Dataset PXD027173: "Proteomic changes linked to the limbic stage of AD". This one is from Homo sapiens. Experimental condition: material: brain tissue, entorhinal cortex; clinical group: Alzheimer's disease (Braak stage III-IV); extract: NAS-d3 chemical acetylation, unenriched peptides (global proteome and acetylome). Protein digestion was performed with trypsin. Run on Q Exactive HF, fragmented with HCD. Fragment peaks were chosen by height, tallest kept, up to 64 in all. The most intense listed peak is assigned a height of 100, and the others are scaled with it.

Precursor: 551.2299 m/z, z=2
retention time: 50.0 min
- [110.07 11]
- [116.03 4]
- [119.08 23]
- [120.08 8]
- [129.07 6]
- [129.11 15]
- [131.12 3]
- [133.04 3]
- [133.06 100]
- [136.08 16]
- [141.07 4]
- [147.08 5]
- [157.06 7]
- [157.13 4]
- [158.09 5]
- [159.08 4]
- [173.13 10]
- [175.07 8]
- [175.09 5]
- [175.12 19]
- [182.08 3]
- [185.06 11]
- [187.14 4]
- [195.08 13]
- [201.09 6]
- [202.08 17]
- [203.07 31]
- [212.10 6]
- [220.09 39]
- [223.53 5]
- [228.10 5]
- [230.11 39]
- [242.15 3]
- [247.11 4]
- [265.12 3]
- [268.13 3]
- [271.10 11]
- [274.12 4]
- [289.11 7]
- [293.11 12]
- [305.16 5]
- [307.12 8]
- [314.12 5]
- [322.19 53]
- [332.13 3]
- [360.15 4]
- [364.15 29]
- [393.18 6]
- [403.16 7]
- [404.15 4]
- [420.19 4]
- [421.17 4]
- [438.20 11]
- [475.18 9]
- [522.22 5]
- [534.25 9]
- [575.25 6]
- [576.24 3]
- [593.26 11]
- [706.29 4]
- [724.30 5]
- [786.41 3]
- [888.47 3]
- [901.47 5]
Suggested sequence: TQYEAMASSN 0.99
PTMs: none
Elemental formula: C44H68N12O19S
Monoisotopic mass: 1100.4444 Da
Bond coverage: 8 of 9
Protein match: Glial fibrillary acidic protein (GFAP, P14136)
Measured neutral mass: 1100.445 Da
Cleavage: one end was not made by the enzyme
Order not fixed by the main ion series: T1-Q2
Matched peaks:
* 116.03 = y1-NH3+
* 133.06 = y1+
* 136.08 = immonium Y
* 141.07 = int(AS-H2O)
* 147.08 = int(SS-CO)
* 157.06 = int(SS-H2O)
* 159.08 = int(AS)
* 175.07 = int(SS)
* 201.09 = int(EA)
* 202.08 = y2-H2O+
* 203.07 = y2-NH3+
* 212.10 = b2-H2O+
* 220.09 = y2+
* 230.11 = b2+
* 265.12 = int(YE-CO)
* 274.12 = int(AMA)
* 289.11 = y3-H2O+
* 293.11 = int(YE)
* 307.12 = y3+
* 314.12 = int(EAM-H2O)
* 332.13 = int(EAM)
* 360.15 = y4-H2O+
* 364.15 = int(YEA)
* 393.18 = b3+
* 403.16 = int(EAMA)
* 421.17 = int(QYE)
* 522.22 = b4+
* 575.25 = b5-H2O+
* 576.24 = b5-NH3+
* 593.26 = b5+
* 706.29 = b6-H2O+
* 724.30 = b6+